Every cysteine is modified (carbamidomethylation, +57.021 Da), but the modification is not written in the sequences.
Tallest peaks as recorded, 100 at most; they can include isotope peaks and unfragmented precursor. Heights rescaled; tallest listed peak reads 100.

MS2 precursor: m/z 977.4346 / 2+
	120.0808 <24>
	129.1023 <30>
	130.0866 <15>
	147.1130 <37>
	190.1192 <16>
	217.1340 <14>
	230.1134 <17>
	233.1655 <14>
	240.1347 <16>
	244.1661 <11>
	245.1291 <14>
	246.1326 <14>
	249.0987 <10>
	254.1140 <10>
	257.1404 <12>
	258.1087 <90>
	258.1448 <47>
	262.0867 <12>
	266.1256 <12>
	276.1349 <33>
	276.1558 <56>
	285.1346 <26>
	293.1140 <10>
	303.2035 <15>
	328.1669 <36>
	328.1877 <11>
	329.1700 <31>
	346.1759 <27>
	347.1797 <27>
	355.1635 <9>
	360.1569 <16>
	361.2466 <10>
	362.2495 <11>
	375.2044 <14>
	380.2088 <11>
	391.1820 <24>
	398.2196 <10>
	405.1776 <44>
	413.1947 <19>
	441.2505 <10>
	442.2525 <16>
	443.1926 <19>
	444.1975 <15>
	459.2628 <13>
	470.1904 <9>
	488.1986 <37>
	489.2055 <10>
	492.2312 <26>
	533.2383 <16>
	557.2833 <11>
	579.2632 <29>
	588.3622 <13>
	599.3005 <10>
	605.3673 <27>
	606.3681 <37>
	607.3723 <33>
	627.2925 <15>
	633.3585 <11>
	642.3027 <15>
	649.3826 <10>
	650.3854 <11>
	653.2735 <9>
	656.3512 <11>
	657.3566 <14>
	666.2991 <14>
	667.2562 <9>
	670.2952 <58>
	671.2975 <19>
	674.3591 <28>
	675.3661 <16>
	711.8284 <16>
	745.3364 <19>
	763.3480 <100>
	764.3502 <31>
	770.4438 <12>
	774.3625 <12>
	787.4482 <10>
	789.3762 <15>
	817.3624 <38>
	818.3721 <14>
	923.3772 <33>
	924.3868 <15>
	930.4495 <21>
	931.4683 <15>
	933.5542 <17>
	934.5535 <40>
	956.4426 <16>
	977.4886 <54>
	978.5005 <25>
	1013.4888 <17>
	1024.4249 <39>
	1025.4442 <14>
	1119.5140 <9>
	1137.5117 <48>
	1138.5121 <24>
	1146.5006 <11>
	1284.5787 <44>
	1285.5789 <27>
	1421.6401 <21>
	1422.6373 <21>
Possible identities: {"[Carbamyl]-DVFQHFLTCPSSTDEK": "99%"}
Modified residues: carbamylation on the N-terminus
Elemental formula: C84H124N22O30S
Theoretical neutral mass: 1952.8574 Da
Error: -1.4 ppm
Cleavages seen: 14 of 15
Protein's organism: Homo sapiens
Residues whose order the peaks leave open: D1-V2
Peak identities:
147.1130  y1+ +K
276.1558  y2+ +E
391.1820  y3+ +D
492.2312  y4+ +T
579.2632  y5+ +S
666.2991  y6+ +S
763.3480  y7+ +P
923.3772  y8+ +C
1024.4249  y9+ +T
1137.5117  y10+ +L
1284.5787  y11+ +F
1421.6401  y12+ +H
258.1087  b2+ +[Carbamyl]-DV
405.1776  b3+ +F
533.2383  b4+ +Q
670.2952  b5+ +H
817.3624  b6+ +F
930.4495  b7+ +L
129.1023  y1-H2O+
130.0866  y1-NH3+
258.1448  y2-H2O+
745.3364  y7-H2O+
653.2735  b5-NH3+
1013.4888  b8-H2O+
230.1134  a2+
642.3027  a5+
257.1404  internal HF-CO
262.0867  internal TC
266.1256  internal QH
276.1349  internal FQ
285.1346  internal HF
375.2044  internal VFQ
398.2196  internal HFL
413.1947  internal FQH
488.1986  internal PSSTD
120.0808  imm F
489.2055  internal PSSTD M+1
671.2975  b5+ M+1
764.3502  y7+ M+1
818.3721  b6+ M+1
924.3868  y8+ M+1
1138.5121  y10+ M+1
1285.5789  y11+ M+1
1422.6373  y12+ M+1

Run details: Taxonomy: Homo sapiens. Recorded for this sample: clinical group: histologically normal; time: adult; material: monocytes; extract: basic reversed-phase peptide fractionation; method: basic reversed-phase fractionation, LTQ Orbitrap Elite; fraction: 21. Fragmented by HCD.